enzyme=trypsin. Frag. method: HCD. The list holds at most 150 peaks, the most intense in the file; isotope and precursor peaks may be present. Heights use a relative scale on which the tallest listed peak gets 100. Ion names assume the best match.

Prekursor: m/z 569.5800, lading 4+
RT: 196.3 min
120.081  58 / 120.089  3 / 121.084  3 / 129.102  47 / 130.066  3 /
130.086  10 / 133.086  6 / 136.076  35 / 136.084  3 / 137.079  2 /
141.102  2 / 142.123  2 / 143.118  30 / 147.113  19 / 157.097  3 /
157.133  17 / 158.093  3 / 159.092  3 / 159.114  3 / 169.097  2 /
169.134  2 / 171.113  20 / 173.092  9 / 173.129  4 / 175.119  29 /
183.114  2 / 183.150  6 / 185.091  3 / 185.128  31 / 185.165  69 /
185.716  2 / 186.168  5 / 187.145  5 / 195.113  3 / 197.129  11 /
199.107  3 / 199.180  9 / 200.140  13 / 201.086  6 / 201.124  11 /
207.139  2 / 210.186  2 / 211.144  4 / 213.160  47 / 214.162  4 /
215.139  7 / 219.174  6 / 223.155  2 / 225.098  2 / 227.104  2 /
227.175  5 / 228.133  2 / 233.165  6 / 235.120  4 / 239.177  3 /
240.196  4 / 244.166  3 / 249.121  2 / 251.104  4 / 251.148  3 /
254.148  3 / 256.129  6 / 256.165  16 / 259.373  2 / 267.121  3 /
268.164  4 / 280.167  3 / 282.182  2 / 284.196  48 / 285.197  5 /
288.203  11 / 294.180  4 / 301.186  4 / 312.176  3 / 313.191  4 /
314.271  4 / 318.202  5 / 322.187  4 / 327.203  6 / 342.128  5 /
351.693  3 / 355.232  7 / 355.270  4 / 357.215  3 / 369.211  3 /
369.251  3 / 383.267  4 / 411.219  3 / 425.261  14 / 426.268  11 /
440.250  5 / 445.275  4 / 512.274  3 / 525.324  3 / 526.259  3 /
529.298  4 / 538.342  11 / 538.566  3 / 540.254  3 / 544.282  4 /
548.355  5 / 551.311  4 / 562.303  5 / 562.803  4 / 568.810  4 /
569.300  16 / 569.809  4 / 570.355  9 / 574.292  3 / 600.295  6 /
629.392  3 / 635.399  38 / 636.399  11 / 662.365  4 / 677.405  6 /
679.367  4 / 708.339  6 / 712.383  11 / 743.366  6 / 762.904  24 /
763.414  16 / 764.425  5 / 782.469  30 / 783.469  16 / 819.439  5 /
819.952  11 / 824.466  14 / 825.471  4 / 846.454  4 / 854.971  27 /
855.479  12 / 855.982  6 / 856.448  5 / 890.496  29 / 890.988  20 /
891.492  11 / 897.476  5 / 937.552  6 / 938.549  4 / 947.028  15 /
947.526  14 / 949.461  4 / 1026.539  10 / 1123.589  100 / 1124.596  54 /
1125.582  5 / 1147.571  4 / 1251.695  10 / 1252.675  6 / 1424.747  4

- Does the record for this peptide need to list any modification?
  Nope.

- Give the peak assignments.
  imm F 120.081, imm F iso1 121.084, int AV-CO 143.118, int LA-CO 157.133, y1-NH3+ 158.093, int AV 171.113, int TA 173.092, y1+ 175.119, int PL-CO 183.150, int LA 185.128, a2+ 185.165, a2+ iso1 186.168, int LT-CO 187.145, int LT-H2O 197.129, int PE-CO 199.107, int LL-CO 199.180, int AK 200.140, int PL 211.144, b2+ 213.160, b2+ iso1 214.162, int LT 215.139, int LH-CO 223.155, int PE 227.104, int LL 227.175, int LH 251.148, int LAA 256.165, b3+ 284.196, b3+ iso1 285.197, int TAK 301.186, y2+ 312.176, y5++ 318.202, int PED 342.128, int AVLA 355.232, a4+ 355.270, int AALT 357.215, int LAAL 369.251, b4+ 383.267, y3+ 425.261, y7-H2O++ 440.250, y4+ 538.342, y9++ 562.303, y9++ iso1 562.803, y5+ 635.399, y5+ iso1 636.399, y12++ 712.383, y13++ 762.904, y6+ 782.469, y6+ iso1 783.469, y14++ 819.439, y15-NH3++ 846.454, y15++ 854.971, y15++ iso1 855.479, y15++ iso2 855.982, y16++ 890.496, y7+ 897.476, y17++ 947.028, y17++ iso1 947.526, y8+ 1026.539, y9+ 1123.589, y9+ iso1 1124.596, y10+ 1251.695

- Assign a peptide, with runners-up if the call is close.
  {"VLAVLAALTTAKPEDFPLLHR": "fairly high"}

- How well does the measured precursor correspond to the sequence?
  theoretical_mz=569.5848; error=-8.4 ppm.

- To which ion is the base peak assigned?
  Assignment for m/z 1123.589: y9+, i.e. the last 9 residues (PEDFPLLHR), charge 1+.

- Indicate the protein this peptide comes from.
  Regulator of telomere elongation helicase 1 (RTEL1, Q9NZ71), residues 1095 to 1115.

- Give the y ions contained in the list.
  y1, y2, y3, y4, y5, y6, y7, y8, y9, y10, y12, y13, y14, y15, y16 and y17.